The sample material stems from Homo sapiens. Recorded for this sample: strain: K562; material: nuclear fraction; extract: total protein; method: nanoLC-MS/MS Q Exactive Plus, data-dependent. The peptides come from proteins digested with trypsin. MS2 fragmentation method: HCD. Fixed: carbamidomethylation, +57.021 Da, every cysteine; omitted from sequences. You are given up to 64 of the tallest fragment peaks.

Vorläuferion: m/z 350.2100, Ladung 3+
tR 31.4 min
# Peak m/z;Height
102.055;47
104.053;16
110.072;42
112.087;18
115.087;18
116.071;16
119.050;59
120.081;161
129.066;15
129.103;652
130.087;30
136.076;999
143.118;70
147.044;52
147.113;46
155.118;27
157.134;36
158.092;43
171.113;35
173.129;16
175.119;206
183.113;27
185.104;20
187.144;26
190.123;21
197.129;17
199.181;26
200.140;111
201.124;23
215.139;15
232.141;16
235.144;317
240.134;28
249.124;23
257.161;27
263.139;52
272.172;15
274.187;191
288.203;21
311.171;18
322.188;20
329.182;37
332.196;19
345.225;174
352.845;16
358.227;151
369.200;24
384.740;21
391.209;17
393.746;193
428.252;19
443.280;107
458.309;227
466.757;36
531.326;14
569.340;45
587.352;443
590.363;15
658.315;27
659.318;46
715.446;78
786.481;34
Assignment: YVAKELAVR
ID confidence: 99%
Close rivals: nothing close
Chemical formula: C48H81N13O13; Calculated mass: 1047.6077 Da; Bonds covered: 8 of 8; Organism: Homo sapiens; Measured neutral mass: 1047.608 Da; Order taken from the database: none
Annotation: 175.119 (y1); 274.187 (y2); 345.225 (y3); 458.309 (y4); 587.352 (y5); 715.446 (y6); 358.227 (y6++); 786.481 (y7); 393.746 (y7++); 443.280 (y8++); 263.139 (b2); 158.092 (y1-NH3); 257.161 (y2-NH3); 569.340 (y5-H2O); 384.740 (y7-H2O++); 235.144 (a2); 143.118 (int(VA-CO)); 171.113 (int(VA)); 200.140 (int(AK)); 311.171 (int(AKE-H2O)); 329.182 (int(AKE)); 428.252 (int(VAKE)); 102.055 (imm. E); 112.087 (imm. R-NH3); 136.076 (imm. Y)